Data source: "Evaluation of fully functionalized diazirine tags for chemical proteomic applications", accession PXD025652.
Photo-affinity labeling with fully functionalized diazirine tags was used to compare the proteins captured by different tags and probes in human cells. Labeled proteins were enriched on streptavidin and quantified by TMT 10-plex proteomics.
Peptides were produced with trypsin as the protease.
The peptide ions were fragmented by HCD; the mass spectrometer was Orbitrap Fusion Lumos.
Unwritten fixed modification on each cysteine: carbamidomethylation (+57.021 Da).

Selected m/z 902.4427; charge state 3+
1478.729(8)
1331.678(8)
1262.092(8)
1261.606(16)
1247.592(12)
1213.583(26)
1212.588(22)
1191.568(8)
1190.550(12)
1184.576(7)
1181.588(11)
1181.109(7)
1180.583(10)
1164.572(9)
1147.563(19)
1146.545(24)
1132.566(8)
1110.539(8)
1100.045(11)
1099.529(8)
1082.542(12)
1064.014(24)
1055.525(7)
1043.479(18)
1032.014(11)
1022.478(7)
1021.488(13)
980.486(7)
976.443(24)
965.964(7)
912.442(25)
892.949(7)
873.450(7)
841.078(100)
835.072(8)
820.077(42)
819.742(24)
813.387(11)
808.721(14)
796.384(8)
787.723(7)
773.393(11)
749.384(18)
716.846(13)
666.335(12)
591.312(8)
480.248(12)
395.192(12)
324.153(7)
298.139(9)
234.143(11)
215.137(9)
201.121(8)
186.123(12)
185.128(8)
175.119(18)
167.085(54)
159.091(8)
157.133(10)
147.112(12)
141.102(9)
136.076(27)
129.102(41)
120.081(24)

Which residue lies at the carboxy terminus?
Lysine, K.

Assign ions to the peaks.
* 147.11 = y1 +K
* 234.14 = y2 +S
* 480.25 = y4 +M[+15.9949]V
* 298.14 = y5²⁺ +D
* 813.39 = y7 +FA
* 976.44 = y8 +Y
* 1146.55 = y10 +GI
* 1331.68 = y12 +GK
* 666.34 = y12²⁺
* 1478.73 = y13 +F
* 965.96 = y17²⁺
* 1064.01 = y19²⁺ +PV
* 1099.53 = y20²⁺ +A
* 1212.59 = y22²⁺ +PE
* 808.72 = y22³⁺
* 841.08 = y23³⁺ +P
* 185.13 = b2 +IA
* 129.10 = y1-H2O
* 749.38 = y7-CH4SO
* 912.44 = y8-CH4SO
* 1082.54 = y10-CH4SO
* 796.38 = y14-H2O²⁺
* 1032.01 = y19-CH4SO²⁺
* 1180.58 = y22-CH4SO²⁺
* 157.13 = a2
* 324.15 = PPE internal
* 395.19 = APPE internal
* 591.31 = PPEAPV internal
* 120.08 = imm(F)
* 136.08 = imm(Y)

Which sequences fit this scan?
IAPPEAPVTGYMFGKGIYFADM[+15.9949]VSK
Match probability: 99%
Competing matches: -